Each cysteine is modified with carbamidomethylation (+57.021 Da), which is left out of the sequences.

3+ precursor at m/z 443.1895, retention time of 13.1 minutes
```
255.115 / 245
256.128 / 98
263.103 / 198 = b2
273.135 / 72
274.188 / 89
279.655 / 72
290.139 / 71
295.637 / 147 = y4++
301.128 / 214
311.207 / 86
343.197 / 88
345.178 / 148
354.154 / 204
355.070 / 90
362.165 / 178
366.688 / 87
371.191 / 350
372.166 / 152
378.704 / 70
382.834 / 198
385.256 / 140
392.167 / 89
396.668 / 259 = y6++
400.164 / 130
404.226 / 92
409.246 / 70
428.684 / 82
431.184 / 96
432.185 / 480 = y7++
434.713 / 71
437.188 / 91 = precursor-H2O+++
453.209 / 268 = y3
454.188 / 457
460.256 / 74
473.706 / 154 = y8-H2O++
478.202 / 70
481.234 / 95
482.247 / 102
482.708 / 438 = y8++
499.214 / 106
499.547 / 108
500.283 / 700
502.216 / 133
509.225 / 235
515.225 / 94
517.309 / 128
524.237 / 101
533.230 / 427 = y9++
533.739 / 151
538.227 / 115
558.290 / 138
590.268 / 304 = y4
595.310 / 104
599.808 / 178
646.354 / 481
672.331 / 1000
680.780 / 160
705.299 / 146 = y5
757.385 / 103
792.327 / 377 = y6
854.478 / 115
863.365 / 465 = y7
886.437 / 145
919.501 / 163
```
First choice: DFTTASDHYDR - secure, 99%
Chemical formula: C56H78N16O22; Calculated mass: 1326.5477 Da; Error: -0.7 ppm; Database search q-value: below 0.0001; Protein: DnaJ domain protein (MXAN_2049, Q1DAP5); Species: Myxococcus xanthus

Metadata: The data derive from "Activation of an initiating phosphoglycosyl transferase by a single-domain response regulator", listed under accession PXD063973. Sample organism: Myxococcus xanthus DK 1622. Conditions of this sample: strain: DK1622 background; material: cells. The digestion used trypsin. Spectra from Orbitrap Exploris 480, fragmentation method HCD.